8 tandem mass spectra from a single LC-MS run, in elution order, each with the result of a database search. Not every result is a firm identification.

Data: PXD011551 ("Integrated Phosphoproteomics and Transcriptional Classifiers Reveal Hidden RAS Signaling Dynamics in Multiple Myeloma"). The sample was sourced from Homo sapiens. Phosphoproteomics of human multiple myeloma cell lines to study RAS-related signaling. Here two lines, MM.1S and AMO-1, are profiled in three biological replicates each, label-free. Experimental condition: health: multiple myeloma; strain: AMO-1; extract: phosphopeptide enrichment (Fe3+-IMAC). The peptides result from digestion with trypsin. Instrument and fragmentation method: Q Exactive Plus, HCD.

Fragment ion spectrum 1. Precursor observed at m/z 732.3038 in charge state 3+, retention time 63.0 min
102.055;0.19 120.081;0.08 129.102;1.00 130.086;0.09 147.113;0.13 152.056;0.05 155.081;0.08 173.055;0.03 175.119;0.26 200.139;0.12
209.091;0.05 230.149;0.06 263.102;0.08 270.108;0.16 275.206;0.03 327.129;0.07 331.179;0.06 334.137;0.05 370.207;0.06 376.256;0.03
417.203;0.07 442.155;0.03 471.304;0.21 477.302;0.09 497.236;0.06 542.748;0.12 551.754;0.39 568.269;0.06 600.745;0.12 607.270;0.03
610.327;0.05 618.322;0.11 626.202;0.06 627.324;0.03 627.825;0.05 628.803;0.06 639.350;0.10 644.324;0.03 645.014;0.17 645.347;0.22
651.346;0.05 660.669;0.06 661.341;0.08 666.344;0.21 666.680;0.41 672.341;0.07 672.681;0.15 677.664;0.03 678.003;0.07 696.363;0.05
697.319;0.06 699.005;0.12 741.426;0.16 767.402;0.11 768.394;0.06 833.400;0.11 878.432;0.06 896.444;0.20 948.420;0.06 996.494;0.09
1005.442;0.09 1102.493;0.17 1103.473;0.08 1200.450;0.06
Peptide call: AKAGLES[Phospho]GAEPGDGDS[Phospho]DTTKK as its M+1 isotope
Confidence in the match: 95%
Modifications: phosphorylation on S7 and phosphorylation on S16; Source protein: H/ACA ribonucleoprotein complex subunit DKC1 (DKC1, O60832); Precursor neutral mass: 2193.890 Da (M+1 peak); Residues the ladder does not order: A1-K2, A3-E10, P11-D17
What each peak is: 102.055 (imm E), 129.102 (y1-18), 130.086 (y1-17), 147.113 (y1), 200.139 (b2), 230.149 (y4-18^2), 270.108 (internal PGD), 275.206 (y2), 327.129 (internal PGDG), 331.179 (y6-98^2), 376.256 (y3), 417.203 (y8-98^2), 442.155 (internal PGDGD), 477.302 (y4), 551.754 (y11-98^2), 600.745 (y11^2), 639.350 (b7-98), 661.341 (y6-98), 696.363 (b8-98), 767.402 (b9-98), 833.400 (y8-98), 896.444 (b10-98), 948.420 (y9-98), 1005.442 (y10-98), 1102.493 (y11-98)

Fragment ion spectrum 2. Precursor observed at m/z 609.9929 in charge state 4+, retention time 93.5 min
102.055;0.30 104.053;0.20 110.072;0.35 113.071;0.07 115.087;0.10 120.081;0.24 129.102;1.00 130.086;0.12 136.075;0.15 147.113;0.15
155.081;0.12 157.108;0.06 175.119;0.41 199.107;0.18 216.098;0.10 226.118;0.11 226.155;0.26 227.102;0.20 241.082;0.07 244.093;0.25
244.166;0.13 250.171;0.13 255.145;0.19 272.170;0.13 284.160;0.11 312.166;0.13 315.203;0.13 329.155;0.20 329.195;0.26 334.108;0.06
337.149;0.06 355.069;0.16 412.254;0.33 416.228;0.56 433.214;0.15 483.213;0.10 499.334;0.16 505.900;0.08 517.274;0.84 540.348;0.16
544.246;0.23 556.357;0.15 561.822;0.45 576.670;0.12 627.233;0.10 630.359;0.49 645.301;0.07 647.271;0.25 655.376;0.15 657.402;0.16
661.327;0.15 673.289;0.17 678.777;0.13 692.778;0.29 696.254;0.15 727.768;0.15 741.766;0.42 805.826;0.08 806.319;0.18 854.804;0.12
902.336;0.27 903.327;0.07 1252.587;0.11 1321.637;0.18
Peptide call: RGDSQEC[Carbamidomethyl]S[Phospho]PRS[Phospho]C[Carbamidomethyl]PELTSGPR as its M+1 isotope
Confidence in the match: 99%
Modifications: carbamidomethylation on C7, phosphorylation on S8, phosphorylation on S11 and carbamidomethylation on C12; Source protein: Chromatin assembly factor 1 subunit A (CHAF1A, Q13111); Precursor neutral mass: 2435.942 Da (M+1 peak); Residues the ladder does not order: R1-D3, S4-Q5, C7-R10, S11-E14
What each peak is: 102.055 (imm E), 157.108 (y1-18), 175.119 (y1), 255.145 (y2-17), 272.170 (y2), 312.166 (y3-17), 329.155 (b3), 329.195 (y3), 337.149 (b6^2), 416.228 (y4), 517.274 (y5), 544.246 (b5), 627.233 (b10^2), 630.359 (y6), 673.289 (b6), 741.766 (b12-98^2), 854.804 (b14-98^2), 902.336 (b8-98)

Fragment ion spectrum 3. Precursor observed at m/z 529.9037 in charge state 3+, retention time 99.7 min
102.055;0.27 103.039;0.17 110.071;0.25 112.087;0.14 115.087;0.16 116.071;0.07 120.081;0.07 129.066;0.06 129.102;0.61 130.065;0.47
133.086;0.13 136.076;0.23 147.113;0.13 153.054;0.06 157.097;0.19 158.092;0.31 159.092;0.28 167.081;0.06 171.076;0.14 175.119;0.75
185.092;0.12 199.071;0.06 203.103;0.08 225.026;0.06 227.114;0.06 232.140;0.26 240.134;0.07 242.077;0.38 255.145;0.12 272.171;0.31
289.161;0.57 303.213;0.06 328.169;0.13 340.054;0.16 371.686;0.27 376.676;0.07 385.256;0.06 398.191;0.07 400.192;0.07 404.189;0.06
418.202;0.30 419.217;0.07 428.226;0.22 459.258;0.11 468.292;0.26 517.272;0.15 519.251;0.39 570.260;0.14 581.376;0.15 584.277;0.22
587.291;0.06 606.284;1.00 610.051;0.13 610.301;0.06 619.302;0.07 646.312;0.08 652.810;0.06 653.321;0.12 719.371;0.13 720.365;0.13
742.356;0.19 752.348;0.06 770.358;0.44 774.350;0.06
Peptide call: SPSRSS[Phospho]WLSTEGGR as its M+1 isotope
Confidence in the match: 45%
Other possibilities: SPSRS[Phospho]SWLSTEGGR as its M+1 isotope - 35%; S[Phospho]PSRSSWLSTEGGR as its M+1 isotope - 10%; SPS[Phospho]RSSWLSTEGGR as its M+1 isotope - 5%
The doubt is over which residue is modified.
Source protein: Rab11 family-interacting protein 5 (RAB11FIP5, Q9BXF6); Precursor neutral mass: 1586.689 Da (M+1 peak)
What each peak is for the leading candidate: 102.055 (imm E), 112.087 (imm R-17), 157.097 (a2), 158.092 (y1-17), 159.092 (imm W), 167.081 (b2-18), 175.119 (y1), 185.092 (b2), 232.140 (y2), 289.161 (y3), 400.192 (y4-18), 418.202 (y4), 428.226 (b4), 519.251 (y5), 584.277 (b6-98), 606.284 (y6), 719.371 (y7), 770.358 (b7-98)

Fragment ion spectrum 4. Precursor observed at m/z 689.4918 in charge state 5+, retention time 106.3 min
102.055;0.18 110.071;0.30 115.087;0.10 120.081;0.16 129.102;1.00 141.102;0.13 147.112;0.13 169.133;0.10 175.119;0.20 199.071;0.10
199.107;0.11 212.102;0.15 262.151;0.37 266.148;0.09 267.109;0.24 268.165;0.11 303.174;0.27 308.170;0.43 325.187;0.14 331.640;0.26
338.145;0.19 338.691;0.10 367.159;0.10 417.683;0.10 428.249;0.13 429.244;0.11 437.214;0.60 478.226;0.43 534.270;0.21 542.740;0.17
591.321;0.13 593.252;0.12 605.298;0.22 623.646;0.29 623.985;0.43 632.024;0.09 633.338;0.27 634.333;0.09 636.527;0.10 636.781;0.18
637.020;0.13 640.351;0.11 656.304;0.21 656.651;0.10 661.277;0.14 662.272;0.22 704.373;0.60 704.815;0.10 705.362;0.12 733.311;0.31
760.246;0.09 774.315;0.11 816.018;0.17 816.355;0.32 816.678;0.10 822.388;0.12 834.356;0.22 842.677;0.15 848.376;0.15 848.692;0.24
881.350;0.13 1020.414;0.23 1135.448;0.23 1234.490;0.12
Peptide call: VAHEPVAPPEDKES[Phospho]ESEAKVDGETAS[Phospho]DSESR as its M+1 isotope
Confidence in the match: 55%
Other possibilities: VAHEPVAPPEDKESES[Phospho]EAKVDGETAS[Phospho]DSESR as its M+1 isotope - 40%
The doubt is over which residue is modified.
Source protein: Phosphatidate cytidylyltransferase 2 (CDS2, O95674); Precursor neutral mass: 3442.423 Da (M+1 peak)
What each peak is for the leading candidate: 102.055 (imm E), 110.071 (imm H), 175.119 (y1), 262.151 (y2), 266.148 (internal APP), 267.109 (internal HE), 268.165 (internal PVA), 308.170 (b3), 331.640 (y6-98^2), 338.145 (internal AHE), 367.159 (y7-98^2), 417.683 (y8-98^2), 428.249 (internal EAKV), 437.214 (b4), 478.226 (y4), 534.270 (b5), 593.252 (y5), 633.338 (b6), 662.272 (y6-98), 704.373 (b7), 733.311 (y7-98), 760.246 (y6), 834.356 (y8-98), 848.376 (b15^2), 881.350 (y23^3), 1020.414 (y10-98), 1135.448 (y11-98)

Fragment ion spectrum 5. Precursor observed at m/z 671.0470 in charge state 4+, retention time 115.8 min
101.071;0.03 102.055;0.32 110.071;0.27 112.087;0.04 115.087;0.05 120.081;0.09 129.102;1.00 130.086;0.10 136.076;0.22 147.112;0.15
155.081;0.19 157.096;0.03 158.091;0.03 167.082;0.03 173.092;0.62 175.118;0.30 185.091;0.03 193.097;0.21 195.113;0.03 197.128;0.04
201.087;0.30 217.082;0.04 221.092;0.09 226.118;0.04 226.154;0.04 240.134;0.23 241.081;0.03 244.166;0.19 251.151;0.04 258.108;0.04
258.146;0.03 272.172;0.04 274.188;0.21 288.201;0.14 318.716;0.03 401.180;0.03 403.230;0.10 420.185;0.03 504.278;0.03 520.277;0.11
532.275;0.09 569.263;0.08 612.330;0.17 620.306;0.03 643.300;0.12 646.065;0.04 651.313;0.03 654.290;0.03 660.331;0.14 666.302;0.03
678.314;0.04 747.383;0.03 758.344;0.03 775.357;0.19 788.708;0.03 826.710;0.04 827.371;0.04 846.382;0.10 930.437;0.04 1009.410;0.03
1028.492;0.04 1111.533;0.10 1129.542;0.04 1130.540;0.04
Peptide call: AEGYEKTDDVSEKTS[Phospho]LADQEEVR as its M+2 isotope
Confidence in the match: 80%
Other possibilities: AEGYEKTDDVS[Phospho]EKTSLADQEEVR as its M+2 isotope - 10%; AEGYEKTDDVSEKT[Phospho]SLADQEEVR as its M+2 isotope - 10%
The doubt is over which residue is modified.
Source protein: Phospholipid-transporting ATPase IA (ATP8A1, Q9Y2Q0); Precursor neutral mass: 2680.159 Da (M+2 peak)
What each peak is for the leading candidate: 101.071 (imm Q), 102.055 (imm E), 112.087 (imm R-17), 136.076 (imm Y), 158.091 (y1-17), 173.092 (a2), 175.118 (y1), 201.087 (b2), 258.108 (b3), 274.188 (y2), 403.230 (y3), 532.275 (y4), 643.300 (y5-17), 660.331 (y5), 678.314 (b6), 775.357 (y6), 827.371 (y14-17^2), 1009.410 (b9), 1028.492 (y9-98), 1129.542 (y10-98), 1130.540 (y10-98 13C)

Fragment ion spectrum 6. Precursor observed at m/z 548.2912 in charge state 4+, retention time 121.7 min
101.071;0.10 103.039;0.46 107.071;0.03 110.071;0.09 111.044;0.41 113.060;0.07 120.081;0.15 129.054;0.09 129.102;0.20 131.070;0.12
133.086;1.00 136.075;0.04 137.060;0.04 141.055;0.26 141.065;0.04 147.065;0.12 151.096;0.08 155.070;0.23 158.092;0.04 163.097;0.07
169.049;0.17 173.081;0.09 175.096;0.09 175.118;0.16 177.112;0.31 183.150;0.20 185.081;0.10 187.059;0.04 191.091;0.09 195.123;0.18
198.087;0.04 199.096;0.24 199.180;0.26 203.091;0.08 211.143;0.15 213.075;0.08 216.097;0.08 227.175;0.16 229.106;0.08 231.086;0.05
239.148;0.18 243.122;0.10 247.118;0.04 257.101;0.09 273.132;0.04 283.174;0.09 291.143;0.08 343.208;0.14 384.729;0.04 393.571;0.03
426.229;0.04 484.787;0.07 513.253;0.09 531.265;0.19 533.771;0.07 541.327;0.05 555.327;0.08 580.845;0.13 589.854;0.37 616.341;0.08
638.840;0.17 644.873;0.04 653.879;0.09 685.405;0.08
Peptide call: LLASQGSQGAPLLST[Phospho]PKRER as its M+1 isotope
Confidence in the match: 55%
Other possibilities: LLASQGSQGAPLLS[Phospho]TPKRER as its M+1 isotope - 30%
The doubt is over which residue is modified.
Source protein: Kinesin-like protein KIF22 (KIF22, Q14807); Precursor neutral mass: 2189.136 Da (M+1 peak)
What each peak is for the leading candidate: 101.071 (imm Q), 158.092 (y1-17), 175.118 (y1), 199.180 (a2), 227.175 (b2), 343.208 (y5^2), 384.729 (y6-98^2), 426.229 (y10^3), 484.787 (y8-98^2), 533.771 (y8^2), 541.327 (y9-98^2), 589.854 (y10-98^2), 638.840 (y10^2), 653.879 (y12-98^2), 685.405 (y5)

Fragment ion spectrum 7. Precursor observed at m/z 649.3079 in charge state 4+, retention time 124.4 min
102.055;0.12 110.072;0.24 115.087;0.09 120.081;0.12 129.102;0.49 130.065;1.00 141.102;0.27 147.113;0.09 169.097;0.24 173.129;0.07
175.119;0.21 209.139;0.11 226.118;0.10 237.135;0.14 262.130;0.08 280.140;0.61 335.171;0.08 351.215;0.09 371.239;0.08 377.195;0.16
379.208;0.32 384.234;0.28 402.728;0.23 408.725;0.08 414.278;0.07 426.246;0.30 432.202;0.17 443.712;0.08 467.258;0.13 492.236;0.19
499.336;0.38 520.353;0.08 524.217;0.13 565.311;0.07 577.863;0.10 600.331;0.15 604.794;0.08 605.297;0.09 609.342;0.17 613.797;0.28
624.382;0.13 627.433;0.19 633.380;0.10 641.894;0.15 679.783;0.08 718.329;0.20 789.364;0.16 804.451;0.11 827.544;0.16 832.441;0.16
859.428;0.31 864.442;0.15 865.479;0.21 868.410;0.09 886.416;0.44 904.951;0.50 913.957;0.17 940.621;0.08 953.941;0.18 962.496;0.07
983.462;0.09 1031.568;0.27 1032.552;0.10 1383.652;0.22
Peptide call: AAHVPENS[Phospho]DT[Phospho]EQDVLTVKPVRK as its M+1 isotope
Confidence in the match: 95%
Modifications: phosphorylation on S8 and phosphorylation on T10; Source protein: Zinc finger protein 106 (ZNF106, Q9H2Y7); Precursor neutral mass: 2593.202 Da (M+1 peak); Residues the ladder does not order: A1-H3, P5-E6, N7-E11, T16-V17, P19-R21
What each peak is: 102.055 (imm E), 110.072 (imm H), 115.087 (a2), 129.102 (y1-18), 147.113 (y1), 262.130 (b3-18), 280.140 (b3), 351.215 (a4), 379.208 (b4), 414.278 (y7^2), 499.336 (y4), 520.353 (y9^2), 577.863 (y10^2), 605.297 (b6), 627.433 (y5), 633.380 (y11-17^2), 641.894 (y11^2), 827.544 (y7), 940.621 (y8)

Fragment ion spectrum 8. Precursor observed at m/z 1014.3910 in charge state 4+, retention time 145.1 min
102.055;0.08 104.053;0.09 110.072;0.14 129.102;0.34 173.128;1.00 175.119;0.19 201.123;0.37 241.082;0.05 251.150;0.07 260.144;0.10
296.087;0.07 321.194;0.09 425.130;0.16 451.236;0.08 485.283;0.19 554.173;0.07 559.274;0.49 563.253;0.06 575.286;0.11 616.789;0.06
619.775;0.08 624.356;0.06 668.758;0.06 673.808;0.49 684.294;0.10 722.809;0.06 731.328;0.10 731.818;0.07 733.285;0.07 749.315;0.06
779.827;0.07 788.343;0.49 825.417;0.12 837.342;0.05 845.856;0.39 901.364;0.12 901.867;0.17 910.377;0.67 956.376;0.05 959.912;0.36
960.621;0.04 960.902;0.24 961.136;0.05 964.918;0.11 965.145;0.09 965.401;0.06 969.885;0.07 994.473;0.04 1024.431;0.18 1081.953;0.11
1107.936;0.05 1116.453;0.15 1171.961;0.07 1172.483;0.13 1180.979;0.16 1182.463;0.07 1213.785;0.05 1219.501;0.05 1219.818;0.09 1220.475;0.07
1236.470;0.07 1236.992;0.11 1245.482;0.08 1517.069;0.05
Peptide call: SIMKDLHS[Phospho]DDNEEES[Phospho]DEVEDNDNDSEMERPVNR as its M+2 isotope
Confidence in the match: 99%
Modifications: phosphorylation on S8 and phosphorylation on S15; Source protein: Protein AF-9 (MLLT3, P42568); Precursor neutral mass: 4053.535 Da (M+2 peak); Residues the ladder does not order: S1-I2, M3-D5, L6-E12, E13-S15, S25-E26, M27-E28, P30-N32
What each peak is: 102.055 (imm E), 104.053 (imm M), 110.072 (imm H), 173.128 (a2), 175.119 (y1), 201.123 (b2), 251.150 (internal LH), 260.144 (internal MK), 321.194 (y5^2), 451.236 (y7^2), 485.283 (y4), 559.274 (y9^2), 575.286 (b5), 616.789 (y10^2), 619.775 (b11-98^2), 624.356 (y5-17), 673.808 (y11^2), 684.294 (b12-98^2), 722.809 (y12-17^2), 731.328 (y12^2), 733.285 (b12^2), 779.827 (y13-17^2), 788.343 (y13^2), 837.342 (y14-17^2), 845.856 (y14^2), 901.364 (y15-18^2), 901.867 (y15-17^2), 910.377 (y15^2), 959.912 (y16^2), 1024.431 (y17^2), 1081.953 (y18^2), 1116.453 (y19-98^2), 1180.979 (y20-98^2)